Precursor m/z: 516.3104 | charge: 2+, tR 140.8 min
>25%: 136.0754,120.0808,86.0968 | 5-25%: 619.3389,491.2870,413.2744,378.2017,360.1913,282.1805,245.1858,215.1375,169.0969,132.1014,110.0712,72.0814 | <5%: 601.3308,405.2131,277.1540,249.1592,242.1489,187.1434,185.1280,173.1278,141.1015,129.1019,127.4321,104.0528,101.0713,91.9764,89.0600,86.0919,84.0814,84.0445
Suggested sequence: LTYLQPALL - 99%
Modifications: none; Monoisotopic mass: 1030.6063 Da; Backbone bonds with an ion: 6 of 8; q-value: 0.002; Measured neutral mass: 1030.606 Da; Stretches of unproven order: L1-T2, P6-A7
Ions assigned: 84.0445 = Q-17 immonium, 86.0968 = L/I immonium, 101.0713 = Q immonium, 132.1014 = y1, 136.0754 = Y immonium, 141.1015 = int(PA-28), 169.0969 = int(PA), 185.1280 = int(AL), 187.1434 = a2, 215.1375 = b2, 242.1489 = int(LQ), 245.1858 = y2, 249.1592 = int(YL-28), 277.1540 = int(YL), 282.1805 = int(PAL), 360.1913 = b3-18, 378.2017 = b3, 405.2131 = int(YLQ), 413.2744 = y4, 491.2870 = b4, 601.3308 = b5-18, 619.3389 = b5

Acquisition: Peptides were generated by digestion with trypsin. The peptides were measured on Q Exactive Plus.